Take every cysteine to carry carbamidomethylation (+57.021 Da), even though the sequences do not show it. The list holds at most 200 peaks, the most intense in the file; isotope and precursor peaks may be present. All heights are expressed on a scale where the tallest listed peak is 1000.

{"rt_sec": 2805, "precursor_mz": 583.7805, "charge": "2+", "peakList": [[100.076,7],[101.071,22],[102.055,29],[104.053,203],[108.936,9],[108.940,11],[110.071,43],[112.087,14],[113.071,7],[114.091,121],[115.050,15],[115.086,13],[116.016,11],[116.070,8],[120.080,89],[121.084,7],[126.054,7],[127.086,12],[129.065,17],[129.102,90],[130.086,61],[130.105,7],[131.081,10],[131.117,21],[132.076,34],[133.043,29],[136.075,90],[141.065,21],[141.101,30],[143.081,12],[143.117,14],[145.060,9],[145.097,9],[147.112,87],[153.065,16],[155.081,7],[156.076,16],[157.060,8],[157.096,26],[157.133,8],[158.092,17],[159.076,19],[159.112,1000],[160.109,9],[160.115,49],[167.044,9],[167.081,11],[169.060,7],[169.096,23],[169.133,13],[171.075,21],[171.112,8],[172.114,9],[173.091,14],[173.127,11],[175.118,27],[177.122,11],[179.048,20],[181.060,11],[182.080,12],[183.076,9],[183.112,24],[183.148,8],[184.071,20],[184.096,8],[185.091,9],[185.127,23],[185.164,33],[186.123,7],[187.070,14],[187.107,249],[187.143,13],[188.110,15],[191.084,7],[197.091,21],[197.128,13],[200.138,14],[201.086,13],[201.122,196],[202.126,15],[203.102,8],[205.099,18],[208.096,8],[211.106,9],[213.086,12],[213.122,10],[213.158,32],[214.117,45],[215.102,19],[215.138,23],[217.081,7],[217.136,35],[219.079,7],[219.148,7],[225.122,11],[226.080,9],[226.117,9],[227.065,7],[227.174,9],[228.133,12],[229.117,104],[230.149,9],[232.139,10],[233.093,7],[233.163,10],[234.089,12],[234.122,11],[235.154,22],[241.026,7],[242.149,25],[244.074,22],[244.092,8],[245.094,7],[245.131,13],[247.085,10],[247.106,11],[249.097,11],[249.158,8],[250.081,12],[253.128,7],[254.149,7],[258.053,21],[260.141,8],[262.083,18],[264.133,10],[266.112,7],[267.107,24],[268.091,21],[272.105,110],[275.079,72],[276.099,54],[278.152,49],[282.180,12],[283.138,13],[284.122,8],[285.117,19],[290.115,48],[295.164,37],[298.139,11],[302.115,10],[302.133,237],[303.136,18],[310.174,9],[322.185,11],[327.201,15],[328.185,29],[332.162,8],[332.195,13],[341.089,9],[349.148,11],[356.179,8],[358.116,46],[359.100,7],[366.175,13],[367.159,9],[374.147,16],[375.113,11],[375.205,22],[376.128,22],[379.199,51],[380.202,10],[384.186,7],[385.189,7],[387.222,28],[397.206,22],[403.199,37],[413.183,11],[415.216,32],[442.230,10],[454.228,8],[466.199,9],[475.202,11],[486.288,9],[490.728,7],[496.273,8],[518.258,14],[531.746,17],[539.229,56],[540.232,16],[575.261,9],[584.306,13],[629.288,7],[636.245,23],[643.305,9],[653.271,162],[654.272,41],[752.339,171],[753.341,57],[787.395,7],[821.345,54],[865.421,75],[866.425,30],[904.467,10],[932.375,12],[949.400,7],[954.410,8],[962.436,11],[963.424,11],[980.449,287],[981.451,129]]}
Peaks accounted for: {"147.112": "y1 +K", "278.152": "y2 +M", "379.199": "y3 +T", "539.229": "y4 +C", "653.271": "y5 +N", "752.339": "y6 +V", "865.421": "y7 +L", "980.449": "y8 +D", "490.728": "y8++", "187.107": "b2 +SV", "302.133": "b3 +D", "415.216": "b4 +L", "129.102": "y1-H2O", "130.086": "y1-NH3", "260.141": "y2-H2O", "636.245": "y5-NH3", "962.436": "y8-H2O", "963.424": "y8-NH3", "531.746": "y9-NH3++", "169.096": "b2-H2O", "284.122": "b3-H2O", "397.206": "b4-H2O", "496.273": "b5-H2O", "159.112": "a2", "387.222": "a4", "575.261": "prec-NH3++", "185.164": "LV-CO internal", "186.123": "VN-CO internal", "201.122": "DL-CO internal", "205.099": "TM-CO internal", "213.158": "LV internal", "214.117": "VN internal", "215.102": "VD internal", "229.117": "DL internal", "233.093": "TM internal", "234.089": "CT-CO internal", "244.074": "CT-H2O internal", "247.085": "NC-CO internal", "262.083": "CT internal", "275.079": "NC internal", "327.201": "LVN internal", "328.185": "VDL internal", "358.116": "NCT-H2O internal", "374.147": "VNC internal", "376.128": "NCT internal", "442.230": "DLVN internal", "104.053": "imm(M)", "133.043": "imm(C(cam))", "130.105": "y1-H2O iso1", "160.115": "a2 iso1", "188.110": "b2 iso1", "202.126": "DL-CO internal iso1", "303.136": "b3 iso1", "380.202": "y3 iso1", "540.232": "y4 iso1", "654.272": "y5 iso1", "753.341": "y6 iso1", "866.425": "y7 iso1", "981.451": "y8 iso1"}
Leading candidate: SVDLVNCTMK
Confidence: near certain
Molecular formula: C47H83N13O17S2
Theoretical neutral mass: 1165.5471 Da
Mass error: -0.6 ppm
Share of listed intensity explained: 64%
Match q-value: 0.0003
From protein: Bm8921 (Bm8921, A0A0J9XNK3)
Position in protein: 363-372

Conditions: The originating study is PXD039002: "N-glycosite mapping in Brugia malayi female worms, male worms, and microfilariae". The sample was obtained from Brugia malayi. Digestion enzyme: trypsin. Acquisition details: instrument Q Exactive, fragmentation HCD.